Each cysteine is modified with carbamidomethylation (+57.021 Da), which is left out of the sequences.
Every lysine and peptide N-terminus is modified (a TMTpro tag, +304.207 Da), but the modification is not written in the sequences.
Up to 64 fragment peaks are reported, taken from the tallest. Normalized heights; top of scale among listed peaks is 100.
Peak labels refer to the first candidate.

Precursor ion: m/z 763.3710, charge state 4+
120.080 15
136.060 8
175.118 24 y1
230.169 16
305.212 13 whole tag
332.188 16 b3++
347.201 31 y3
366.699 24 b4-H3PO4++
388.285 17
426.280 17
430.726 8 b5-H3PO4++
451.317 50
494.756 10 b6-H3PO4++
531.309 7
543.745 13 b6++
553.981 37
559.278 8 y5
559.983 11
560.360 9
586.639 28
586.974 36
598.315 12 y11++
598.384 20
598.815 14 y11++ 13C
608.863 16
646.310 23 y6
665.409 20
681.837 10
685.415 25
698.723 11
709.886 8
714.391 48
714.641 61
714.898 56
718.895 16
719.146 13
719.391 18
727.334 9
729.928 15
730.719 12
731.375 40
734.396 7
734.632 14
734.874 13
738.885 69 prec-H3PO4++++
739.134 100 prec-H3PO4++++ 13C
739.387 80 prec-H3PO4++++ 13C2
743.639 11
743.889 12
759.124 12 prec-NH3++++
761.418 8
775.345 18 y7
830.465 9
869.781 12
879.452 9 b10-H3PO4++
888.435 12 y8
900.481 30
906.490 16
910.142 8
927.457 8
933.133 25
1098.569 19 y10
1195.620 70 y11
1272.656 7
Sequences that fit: {"RSDS[Phospho]QQAVKS[Phospho]PPLLESPDATR": 0.85}
Formula: C111[13C]14H212N32[15N]4O47P2
Error: -19.1 ppm
Matched intensity: 41%
Bond coverage: 10 of 20
Protein match: Sorting nexin-17 (SNX17, Q15036)
Protein positions: 406-426
Residues whose order the peaks leave open: R1-D3, S4-Q6, A7-S10, P12-L13, P17-D18, A19-T20

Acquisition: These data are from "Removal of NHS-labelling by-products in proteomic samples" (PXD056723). The study's record names Homo sapiens and Bos taurus. Experimental condition: strain: Expi293; material: cell line tryptic peptides; treatment: pooled quench conditions; extract: phosphopeptide enriched (Zr IMAC); pooled channels: Tris, hydroxylamine, methylamine quench. Protein cleavage by trypsin. The fragmentation method was HCD, and the measurements were made on Orbitrap Ascend.